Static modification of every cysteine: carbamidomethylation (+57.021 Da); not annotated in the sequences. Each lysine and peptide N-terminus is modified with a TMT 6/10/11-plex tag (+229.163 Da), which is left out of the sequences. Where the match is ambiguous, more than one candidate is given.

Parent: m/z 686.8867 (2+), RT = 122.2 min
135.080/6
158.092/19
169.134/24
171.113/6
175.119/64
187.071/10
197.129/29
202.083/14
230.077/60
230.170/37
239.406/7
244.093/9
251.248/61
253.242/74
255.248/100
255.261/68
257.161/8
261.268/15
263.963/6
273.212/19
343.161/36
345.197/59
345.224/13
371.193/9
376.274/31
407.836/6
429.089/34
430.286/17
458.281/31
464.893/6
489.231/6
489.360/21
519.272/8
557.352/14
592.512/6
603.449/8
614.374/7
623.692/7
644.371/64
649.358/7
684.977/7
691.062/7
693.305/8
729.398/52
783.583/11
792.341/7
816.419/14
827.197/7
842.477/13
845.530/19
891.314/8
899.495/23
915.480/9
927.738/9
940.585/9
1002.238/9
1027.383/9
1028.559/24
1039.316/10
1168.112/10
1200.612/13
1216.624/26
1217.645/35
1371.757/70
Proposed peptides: {"DLVGDLGEAVR": 0.99}
PTMs: only the fixed ones | Monoisotopic mass: 1371.7561 Da | Intensity explained: 36% | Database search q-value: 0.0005 | Taxon: Cyprinodon variegatus | Observed mass: 1371.759 Da | Order taken from the database: A9-V10
Peak identities: y(1) (175.119), y(3) (345.224), y(6) (644.371), y(8) (816.419), y(9) (915.480), b(1) (345.197), b(2) (458.281), b(3) (557.352), b(4) (614.374), b(5) (729.398), b(6) (842.477), b(7) (899.495), b(8) (1028.559), y(1)-NH3 (158.092), y(2)-NH3 (257.161), y(7)-H2O^2+ (371.193), a(2) (430.286), int(GDLG) (343.161), cleaved tag (230.170)

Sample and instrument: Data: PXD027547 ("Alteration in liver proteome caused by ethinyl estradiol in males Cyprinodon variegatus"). The material is from Cyprinodon variegatus. Conditions of this sample: run type: fraction series; material: liver; sex: male; TMT mix: 5 ethinyl estradiol 100 ng/L pools and 5 solvent control (DMSO) pools; time: 7 days exposure. Digested with trypsin. Instrument: LTQ Orbitrap Elite.